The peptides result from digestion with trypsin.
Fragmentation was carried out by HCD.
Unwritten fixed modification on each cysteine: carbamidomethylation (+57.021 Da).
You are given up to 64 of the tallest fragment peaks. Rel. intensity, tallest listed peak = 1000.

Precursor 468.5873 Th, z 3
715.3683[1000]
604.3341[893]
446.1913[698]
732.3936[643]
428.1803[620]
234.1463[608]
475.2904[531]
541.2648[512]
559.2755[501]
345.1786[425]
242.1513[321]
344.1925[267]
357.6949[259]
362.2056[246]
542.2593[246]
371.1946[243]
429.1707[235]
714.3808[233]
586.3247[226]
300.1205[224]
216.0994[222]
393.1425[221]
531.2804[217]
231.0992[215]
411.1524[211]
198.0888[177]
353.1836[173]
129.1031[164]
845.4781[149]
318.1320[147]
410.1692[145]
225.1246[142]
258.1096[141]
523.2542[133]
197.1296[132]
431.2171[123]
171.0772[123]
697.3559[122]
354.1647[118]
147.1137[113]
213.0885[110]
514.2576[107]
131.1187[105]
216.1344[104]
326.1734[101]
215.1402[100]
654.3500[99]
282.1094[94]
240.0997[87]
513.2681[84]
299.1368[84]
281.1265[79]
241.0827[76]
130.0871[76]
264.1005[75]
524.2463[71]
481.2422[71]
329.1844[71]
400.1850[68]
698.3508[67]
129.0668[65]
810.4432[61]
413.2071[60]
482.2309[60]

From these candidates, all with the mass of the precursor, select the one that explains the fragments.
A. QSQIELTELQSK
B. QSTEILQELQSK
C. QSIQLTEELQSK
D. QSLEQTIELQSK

B. The matched b and y ions number 6 for A, 10 for B, 7 for C and 7 for D.

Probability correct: 99%
Annotated peaks: 129.1031 y1-H2O; 130.0871 y1-NH3; 147.1137 y1; 198.0888 b2-H2O; 213.0885 internal TE-H2O; 216.0994 b2; 216.1344 y2-H2O; 231.0992 internal TE; 234.1463 y2; 240.0997 internal QE-H2O; 242.1513 internal LQ; 258.1096 internal QE; 299.1368 b3-H2O; 300.1205 b3-NH3; 318.1320 internal STE; 329.1844 internal LQS; 344.1925 y3-H2O; 345.1786 y3-NH3; 353.1836 internal LQE-H2O; 357.6949 y6-H2O++; 362.2056 y3; 371.1946 internal LQE; 428.1803 b4-H2O; 431.2171 internal STEI; 446.1913 b4; 475.2904 y4; 531.2804 a5; 541.2648 b5-H2O; 559.2755 b5; 586.3247 y5-H2O; 604.3341 y5; 654.3500 b6-H2O; 714.3808 y6-H2O; 715.3683 y6-NH3; 732.3936 y6; 845.4781 y7